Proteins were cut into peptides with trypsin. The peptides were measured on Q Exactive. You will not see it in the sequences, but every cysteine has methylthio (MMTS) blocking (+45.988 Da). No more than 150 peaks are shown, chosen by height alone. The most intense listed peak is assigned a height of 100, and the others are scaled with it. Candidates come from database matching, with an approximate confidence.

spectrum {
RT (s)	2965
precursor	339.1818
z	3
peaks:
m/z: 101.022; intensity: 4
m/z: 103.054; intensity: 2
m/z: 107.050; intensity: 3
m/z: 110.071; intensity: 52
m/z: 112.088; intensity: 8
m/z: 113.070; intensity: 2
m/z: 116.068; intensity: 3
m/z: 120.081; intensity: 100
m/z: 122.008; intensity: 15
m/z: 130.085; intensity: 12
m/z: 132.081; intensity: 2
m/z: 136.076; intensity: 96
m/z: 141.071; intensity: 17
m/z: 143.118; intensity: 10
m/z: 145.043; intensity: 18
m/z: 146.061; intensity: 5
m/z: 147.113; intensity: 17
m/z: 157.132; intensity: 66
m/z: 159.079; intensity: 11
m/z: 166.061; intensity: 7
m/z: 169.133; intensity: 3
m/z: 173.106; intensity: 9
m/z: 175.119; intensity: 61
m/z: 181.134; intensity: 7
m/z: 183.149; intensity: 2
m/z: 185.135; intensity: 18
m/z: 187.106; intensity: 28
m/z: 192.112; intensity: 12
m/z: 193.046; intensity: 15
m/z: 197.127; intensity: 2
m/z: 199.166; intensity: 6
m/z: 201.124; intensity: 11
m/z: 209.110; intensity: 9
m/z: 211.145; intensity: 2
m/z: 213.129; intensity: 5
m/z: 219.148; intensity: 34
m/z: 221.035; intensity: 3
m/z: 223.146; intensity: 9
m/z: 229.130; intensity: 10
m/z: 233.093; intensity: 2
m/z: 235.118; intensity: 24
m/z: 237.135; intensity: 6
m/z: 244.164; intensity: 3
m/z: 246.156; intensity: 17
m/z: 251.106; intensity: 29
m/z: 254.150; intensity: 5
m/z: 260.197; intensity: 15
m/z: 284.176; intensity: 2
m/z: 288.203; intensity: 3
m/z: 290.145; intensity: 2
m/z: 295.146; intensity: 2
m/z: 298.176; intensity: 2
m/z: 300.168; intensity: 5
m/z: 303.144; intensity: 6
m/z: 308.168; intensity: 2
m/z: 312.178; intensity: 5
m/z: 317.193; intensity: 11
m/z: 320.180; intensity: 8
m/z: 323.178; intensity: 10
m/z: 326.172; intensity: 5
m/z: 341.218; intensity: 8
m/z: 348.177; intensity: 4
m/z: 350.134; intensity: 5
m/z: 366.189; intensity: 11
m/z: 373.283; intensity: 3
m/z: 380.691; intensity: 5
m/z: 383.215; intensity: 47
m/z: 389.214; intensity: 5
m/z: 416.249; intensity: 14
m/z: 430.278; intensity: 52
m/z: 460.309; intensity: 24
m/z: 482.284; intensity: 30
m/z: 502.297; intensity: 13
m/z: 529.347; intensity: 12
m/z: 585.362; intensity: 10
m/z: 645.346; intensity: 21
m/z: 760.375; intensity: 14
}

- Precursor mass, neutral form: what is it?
  1014.524 Da, obtained as 3 × (m/z − 1.00728).

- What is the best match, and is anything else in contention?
  - ALADYVHAR (confident)

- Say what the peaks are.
  175.12  y1
246.16  y2
383.22  y3
192.11  y3 2+
482.28  y4
645.35  y5
323.18  y5 2+
760.38  y6
380.69  y6 2+
229.13  y2-NH3
366.19  y3-NH3
157.13  a2
350.13  int. ADY
110.07  H immonium
112.09  R-NH3 immonium
136.08  Y immonium